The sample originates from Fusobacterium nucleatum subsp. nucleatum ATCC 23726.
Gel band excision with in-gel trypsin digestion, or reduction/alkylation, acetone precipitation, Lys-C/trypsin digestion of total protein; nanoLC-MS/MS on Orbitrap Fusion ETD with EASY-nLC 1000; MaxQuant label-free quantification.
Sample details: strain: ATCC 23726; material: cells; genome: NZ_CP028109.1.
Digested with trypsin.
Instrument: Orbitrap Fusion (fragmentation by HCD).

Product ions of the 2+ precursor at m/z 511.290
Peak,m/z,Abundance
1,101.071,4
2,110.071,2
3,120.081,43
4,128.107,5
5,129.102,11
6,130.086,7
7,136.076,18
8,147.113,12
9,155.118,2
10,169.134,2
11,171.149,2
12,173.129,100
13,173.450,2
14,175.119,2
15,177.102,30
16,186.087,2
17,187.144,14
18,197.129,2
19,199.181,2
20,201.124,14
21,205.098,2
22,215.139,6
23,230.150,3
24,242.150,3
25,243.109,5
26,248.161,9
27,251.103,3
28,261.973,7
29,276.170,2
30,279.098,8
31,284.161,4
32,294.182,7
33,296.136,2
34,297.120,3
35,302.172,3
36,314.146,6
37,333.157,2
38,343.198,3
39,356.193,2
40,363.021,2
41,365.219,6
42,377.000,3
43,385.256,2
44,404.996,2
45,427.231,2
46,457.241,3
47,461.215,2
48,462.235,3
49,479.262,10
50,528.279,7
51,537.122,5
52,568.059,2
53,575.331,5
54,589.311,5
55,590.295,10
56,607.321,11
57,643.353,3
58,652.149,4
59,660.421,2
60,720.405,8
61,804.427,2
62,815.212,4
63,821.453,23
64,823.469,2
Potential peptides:
1) SITLQNAFK | very strong, 99%
Modified residues: none
Intensity explained: 69%
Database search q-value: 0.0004
Protein match: Cell division protein FtsZ (ftsZ, D5RBA6)
Organism: Fusobacterium nucleatum
Assigned peaks: 101.07 [Imm-Q]; 120.08 [Imm-F]; 129.10 [y_1-H2O]; 130.09 [y_1-NH3]; 147.11 [y_1]; 173.13 [a_2]; 186.09 [internal NA]; 187.14 [internal IT-CO]; 197.13 [internal IT-H2O]; 201.12 [b_2]; 215.14 [internal IT]; 242.15 [internal LQ]; 243.11 [internal QN]; 276.17 [y_2-H2O]; 284.16 [b_3-H2O]; 294.18 [y_2]; 302.17 [b_3]; 314.15 [internal QNA]; 333.16 [internal NAF]; 343.20 [internal TLQ]; 356.19 [internal LQN]; 365.22 [y_3]; 427.23 [internal LQNA]; 457.24 [internal TLQN]; 461.22 [internal QNAF]; 462.24 [y_4-NH3]; 479.26 [y_4]; 590.30 [y_5-NH3]; 607.32 [y_5]; 720.41 [y_6]; 804.43 [y_7-NH3]; 821.45 [y_7]